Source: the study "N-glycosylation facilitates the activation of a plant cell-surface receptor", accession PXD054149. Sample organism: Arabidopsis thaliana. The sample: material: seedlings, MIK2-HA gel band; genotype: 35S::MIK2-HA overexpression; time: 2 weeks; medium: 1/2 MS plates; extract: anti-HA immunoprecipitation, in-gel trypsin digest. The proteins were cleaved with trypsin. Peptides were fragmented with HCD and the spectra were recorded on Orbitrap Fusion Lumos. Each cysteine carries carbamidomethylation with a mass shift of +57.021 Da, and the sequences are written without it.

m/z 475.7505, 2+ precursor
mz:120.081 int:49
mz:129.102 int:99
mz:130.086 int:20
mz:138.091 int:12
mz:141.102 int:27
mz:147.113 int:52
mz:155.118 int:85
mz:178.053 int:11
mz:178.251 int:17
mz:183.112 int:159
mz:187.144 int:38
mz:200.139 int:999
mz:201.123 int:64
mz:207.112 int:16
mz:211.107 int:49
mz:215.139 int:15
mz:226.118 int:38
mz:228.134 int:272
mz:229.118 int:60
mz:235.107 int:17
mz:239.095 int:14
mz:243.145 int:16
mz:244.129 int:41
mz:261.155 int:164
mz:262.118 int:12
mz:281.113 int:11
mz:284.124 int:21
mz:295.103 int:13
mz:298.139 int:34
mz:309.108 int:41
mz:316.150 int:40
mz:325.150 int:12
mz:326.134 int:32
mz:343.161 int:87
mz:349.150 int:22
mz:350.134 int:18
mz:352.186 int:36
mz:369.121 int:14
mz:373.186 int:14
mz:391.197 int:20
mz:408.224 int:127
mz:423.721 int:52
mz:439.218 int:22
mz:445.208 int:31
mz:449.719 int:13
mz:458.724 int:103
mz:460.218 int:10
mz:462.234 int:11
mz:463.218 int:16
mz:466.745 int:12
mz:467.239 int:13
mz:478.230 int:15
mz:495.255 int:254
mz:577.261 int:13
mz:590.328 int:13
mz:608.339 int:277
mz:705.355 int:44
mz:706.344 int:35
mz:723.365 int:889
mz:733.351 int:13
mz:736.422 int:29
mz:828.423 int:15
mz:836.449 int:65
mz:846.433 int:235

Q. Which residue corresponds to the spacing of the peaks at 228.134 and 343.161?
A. The gap amounts to 115.027; the matching residue is aspartate (D) at residue mass 115.027.

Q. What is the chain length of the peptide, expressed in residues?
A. Peptide length = 8 residues.

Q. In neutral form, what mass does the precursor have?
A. Subtract 1.00728 from the m/z and multiply the result by 2: 949.486 Da.

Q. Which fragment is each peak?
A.
mz,ion
200.139,a2
723.365,y6
608.339,y5
228.134,b2
495.255,y4
261.155,y2
183.112,int. LS-H2O
408.224,y3
129.102,y1-H2O
343.161,b3
836.449,y7
201.123,int. LS
229.118,int. LD
147.113,y1
120.081,imm F
211.107,b2-NH3
705.355,y6-H2O
244.129,y2-NH3
316.150,int. DLS
706.344,y6-NH3
298.139,int. DLS-H2O
326.134,b3-NH3
349.150,int. SFN
439.218,b4-NH3
391.197,y3-NH3
130.086,y1-NH3
235.107,int. SF
243.145,y2-H2O
463.218,int. DLSF
207.112,int. SF-CO
478.230,y4-NH3
590.328,y5-H2O
467.239,precursor-NH3 2+
262.118,int. FN
466.745,precursor-H2O 2+
325.150,b3-H2O
462.234,int. LSFN

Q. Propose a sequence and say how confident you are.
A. NLDLSFNK
Posterior probability: 99%
Alternative assignments: none